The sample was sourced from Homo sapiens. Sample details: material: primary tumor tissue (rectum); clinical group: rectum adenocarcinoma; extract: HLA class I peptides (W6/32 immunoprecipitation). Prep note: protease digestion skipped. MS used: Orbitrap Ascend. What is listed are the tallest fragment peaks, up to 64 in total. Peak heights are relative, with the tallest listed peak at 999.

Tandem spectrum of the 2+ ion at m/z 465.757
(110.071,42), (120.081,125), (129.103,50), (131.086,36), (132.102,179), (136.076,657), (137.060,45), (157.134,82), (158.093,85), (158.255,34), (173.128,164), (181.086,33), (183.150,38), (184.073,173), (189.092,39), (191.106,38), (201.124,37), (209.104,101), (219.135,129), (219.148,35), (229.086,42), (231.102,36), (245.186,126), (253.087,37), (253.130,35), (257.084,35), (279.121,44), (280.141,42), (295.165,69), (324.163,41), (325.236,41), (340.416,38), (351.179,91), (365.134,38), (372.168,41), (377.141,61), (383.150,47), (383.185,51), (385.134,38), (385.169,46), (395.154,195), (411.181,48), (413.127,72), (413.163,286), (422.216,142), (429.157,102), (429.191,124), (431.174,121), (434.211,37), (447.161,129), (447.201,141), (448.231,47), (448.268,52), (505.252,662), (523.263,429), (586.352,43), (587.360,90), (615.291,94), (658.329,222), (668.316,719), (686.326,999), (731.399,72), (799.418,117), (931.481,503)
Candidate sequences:
- HAAAATYIL | 0.99
Mods: none
Chemical formula: C43H67N11O12
Intensity explained: 53%
Bond coverage: 7 of 8
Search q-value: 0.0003
Organism: Homo sapiens
Residues whose order the peaks leave open: H1-A2
What each peak is: 110.071 [Imm-H], 132.102 [y1], 136.076 [Imm-Y], 209.104 [b2], 245.186 [y2], 253.130 [b6-H2O^2+], 280.141 [b3], 351.179 [b4], 422.216 [b5], 505.252 [b6-H2O], 523.263 [b6], 658.329 [a7], 668.316 [b7-H2O], 686.326 [b7], 799.418 [b8]